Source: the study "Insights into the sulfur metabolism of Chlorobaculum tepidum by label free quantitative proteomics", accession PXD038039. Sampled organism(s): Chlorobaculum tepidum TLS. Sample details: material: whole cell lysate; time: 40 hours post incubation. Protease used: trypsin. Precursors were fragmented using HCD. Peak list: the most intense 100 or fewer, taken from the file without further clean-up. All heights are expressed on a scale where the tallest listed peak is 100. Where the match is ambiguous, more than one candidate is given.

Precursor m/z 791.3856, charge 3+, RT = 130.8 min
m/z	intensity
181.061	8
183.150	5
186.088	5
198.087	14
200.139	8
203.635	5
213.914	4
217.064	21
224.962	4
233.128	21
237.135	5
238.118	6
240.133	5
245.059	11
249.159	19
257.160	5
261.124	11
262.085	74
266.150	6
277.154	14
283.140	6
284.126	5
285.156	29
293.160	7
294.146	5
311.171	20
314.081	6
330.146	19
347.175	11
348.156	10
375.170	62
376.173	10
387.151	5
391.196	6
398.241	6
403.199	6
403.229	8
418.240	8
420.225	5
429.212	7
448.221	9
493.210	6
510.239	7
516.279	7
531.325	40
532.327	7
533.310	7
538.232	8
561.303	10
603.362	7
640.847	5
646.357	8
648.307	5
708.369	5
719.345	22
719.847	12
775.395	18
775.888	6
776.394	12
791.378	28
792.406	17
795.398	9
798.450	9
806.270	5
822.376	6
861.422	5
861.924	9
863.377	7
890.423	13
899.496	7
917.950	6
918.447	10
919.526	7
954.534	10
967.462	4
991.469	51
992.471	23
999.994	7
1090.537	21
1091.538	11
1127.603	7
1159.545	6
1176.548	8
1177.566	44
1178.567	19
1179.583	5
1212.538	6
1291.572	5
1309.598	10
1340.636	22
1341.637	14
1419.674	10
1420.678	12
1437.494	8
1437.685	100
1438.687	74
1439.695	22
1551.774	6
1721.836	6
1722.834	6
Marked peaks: 418.240 [y(3) +RDK], 531.325 [y(4) +L], 646.357 [y(5) +D], 775.395 [y(6) +E], 890.423 [y(7) +D], 991.469 [y(8) +T], 1090.537 [y(9) +V], 1177.566 [y(10) +S], 1340.636 [y(11) +Y], 1437.685 [y(12) +P], 719.345 [y(12)²⁺], 1721.836 [y(15) +GNL], 861.422 [y(15)²⁺], 262.085 [b(2) +M[Oxidation]N], 375.170 [b(3) +I], 538.232 [b(4) +Y], 822.376 [b(7) +IGN], 257.160 [y(4)-H2O²⁺], 1419.674 [y(12)-H2O], 198.087 [b(2)-CH4SO], 245.059 [b(2)-NH3], 311.171 [b(3)-CH4SO], 918.447 [b(8)-NH3], 347.175 [a(3)], 510.239 [a(4)], 233.128 [internal PY-CO], 249.159 [internal IY-CO], 261.124 [internal PY], 277.154 [internal IY], 285.156 [internal IGN], 330.146 [internal PYS-H2O], 348.156 [internal PYS], 391.196 [internal NIY], 398.241 [internal IGNL], 448.221 [internal YIGN], 376.173 [b(3) 13C], 532.327 [y(4) 13C], 719.847 [y(12)²⁺ 13C], 776.394 [y(6) 13C], 861.924 [y(15)²⁺ 13C], 992.471 [y(8) 13C], 1091.538 [y(9) 13C], 1178.567 [y(10) 13C], 1341.637 [y(11) 13C], 1420.678 [y(12)-H2O 13C], 1438.687 [y(12) 13C], 1439.695 [y(12) 13C2], 1722.834 [y(15) 13C]
Leading candidate: M[Oxidation]NIYIGNLPYSVTDEDLRDK
Probability correct: 99%
Mods: oxidation on M1 | Calculated monoisotopic mass: 2371.1366 Da | Matched intensity: 72% | Bond coverage: 15 of 19 | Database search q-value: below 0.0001 | From protein: RNA-binding protein (CT0132, Q8KG36) | Position in protein: 1-20 | Residues whose order the peaks leave open: M1-N2, G6-N7, R18-K20